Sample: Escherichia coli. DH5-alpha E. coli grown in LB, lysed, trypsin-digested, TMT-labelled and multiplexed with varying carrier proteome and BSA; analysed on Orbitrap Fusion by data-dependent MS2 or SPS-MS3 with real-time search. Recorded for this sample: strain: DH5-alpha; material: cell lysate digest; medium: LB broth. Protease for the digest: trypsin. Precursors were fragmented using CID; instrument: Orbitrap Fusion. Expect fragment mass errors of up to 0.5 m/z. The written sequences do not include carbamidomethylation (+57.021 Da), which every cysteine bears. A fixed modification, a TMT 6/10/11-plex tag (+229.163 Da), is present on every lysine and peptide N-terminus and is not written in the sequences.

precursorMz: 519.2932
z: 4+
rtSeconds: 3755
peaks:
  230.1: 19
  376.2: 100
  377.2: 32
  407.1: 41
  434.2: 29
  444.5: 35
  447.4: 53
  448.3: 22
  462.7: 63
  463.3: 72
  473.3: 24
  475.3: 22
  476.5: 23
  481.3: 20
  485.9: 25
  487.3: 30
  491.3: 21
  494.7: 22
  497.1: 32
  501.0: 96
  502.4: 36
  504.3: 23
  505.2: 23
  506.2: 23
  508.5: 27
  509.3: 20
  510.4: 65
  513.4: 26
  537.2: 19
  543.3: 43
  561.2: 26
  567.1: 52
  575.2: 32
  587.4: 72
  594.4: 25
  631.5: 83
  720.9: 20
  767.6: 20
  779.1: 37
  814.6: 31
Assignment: GSVNPECTLAQLGAAK (almost certain)
Bonds covered: 9 of 15 | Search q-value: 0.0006 | Taxon: Escherichia coli | Observed mass: 2073.144 Da
Marked peaks: 376.2 = y1, 377.2 = y1 iso1, 444.5 = y7^2, 447.4 = y2, 448.3 = y2 iso1, 473.3 = b3, 501.0 = y8^2, 575.2 = y4, 587.4 = b4, 594.4 = b9^2, 631.5 = y10^2, 779.1 = b13^2, 814.6 = b14^2